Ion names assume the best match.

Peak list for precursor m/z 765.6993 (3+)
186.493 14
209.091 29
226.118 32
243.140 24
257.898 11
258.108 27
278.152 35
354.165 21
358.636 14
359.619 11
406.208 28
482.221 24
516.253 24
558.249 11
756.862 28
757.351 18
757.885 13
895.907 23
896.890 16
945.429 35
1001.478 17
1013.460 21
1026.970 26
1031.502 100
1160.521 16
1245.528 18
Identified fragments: 278.152: y2, 1001.478: y8, 895.907: y15^2, 945.429: y16^2, 1026.970: y17^2, 243.140: b2, 406.208: b3, 226.118: b2-NH3
Match: NKYVGFNVQDETQNHKDMK
Certainty: fairly high, 90%
Modified residues: none; Mass error: +0.5 ppm; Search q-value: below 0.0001; Precursor neutral mass: 2294.076 Da; Residues whose order the peaks leave open: N1-K2, G5-E11, T12-D17, M18-K19

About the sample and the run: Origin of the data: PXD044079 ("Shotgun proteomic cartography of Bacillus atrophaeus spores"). The sample comes from Bacillus atrophaeus ATCC 9372. Experimental condition: strain: ATCC 9372; material: spores; extract: SDS-PAGE single band, trypsin digest. Protein cleavage by trypsin. MS used: Q Exactive HF.